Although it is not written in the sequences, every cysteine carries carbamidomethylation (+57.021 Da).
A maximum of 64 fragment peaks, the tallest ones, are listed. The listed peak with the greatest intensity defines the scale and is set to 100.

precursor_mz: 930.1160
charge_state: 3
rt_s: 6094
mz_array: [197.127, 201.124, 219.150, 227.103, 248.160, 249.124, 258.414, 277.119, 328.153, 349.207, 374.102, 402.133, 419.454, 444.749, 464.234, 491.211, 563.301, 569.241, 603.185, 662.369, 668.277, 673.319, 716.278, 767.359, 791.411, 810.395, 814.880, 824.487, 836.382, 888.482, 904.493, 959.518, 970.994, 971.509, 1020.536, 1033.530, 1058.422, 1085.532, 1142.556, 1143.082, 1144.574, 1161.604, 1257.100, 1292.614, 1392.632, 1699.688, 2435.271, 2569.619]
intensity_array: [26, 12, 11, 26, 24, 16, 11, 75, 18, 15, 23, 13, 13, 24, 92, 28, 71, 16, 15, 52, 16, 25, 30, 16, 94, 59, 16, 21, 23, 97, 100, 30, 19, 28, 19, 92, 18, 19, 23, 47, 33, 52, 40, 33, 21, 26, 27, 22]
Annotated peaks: int. LS 201.124; int. PE 227.103; y2+ 248.160; a2+ 249.124; b2+ 277.119; y3+ 349.207; y4+ 464.234; b4+ 491.211; y5+ 563.301; y6+ 662.369; b6+ 767.359; y7+ 791.411; b7-H2O+ 836.382; y8+ 904.493; y9+ 1033.530; y10-NH3+ 1144.574; y10+ 1161.604
Proposed sequence: FEVDYLSLADPETM[Oxidation]QELEVVDTTK, 0.90
Modified residues: oxidation on M14
Formula: C122H190N26O46S
Theoretical neutral mass: 2787.3048 Da
Error: +7.7 ppm
Cleavages seen: 12 of 23
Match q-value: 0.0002
Organism: Sordaria macrospora
Measured neutral mass: 2787.326 Da
Order not fixed by the main ion series: F1-E2, V3-D4, Y5-L6, S7-M14, T23-K24

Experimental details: The sample originates from Sordaria macrospora. The sample: strain: R19027 (wild type); genotype: wild type; genome: PRJNA391581; material: mycelium; time: 7 days; medium: BMM liquid medium; method: trypsin digestion, pH 8. The digestion used trypsin.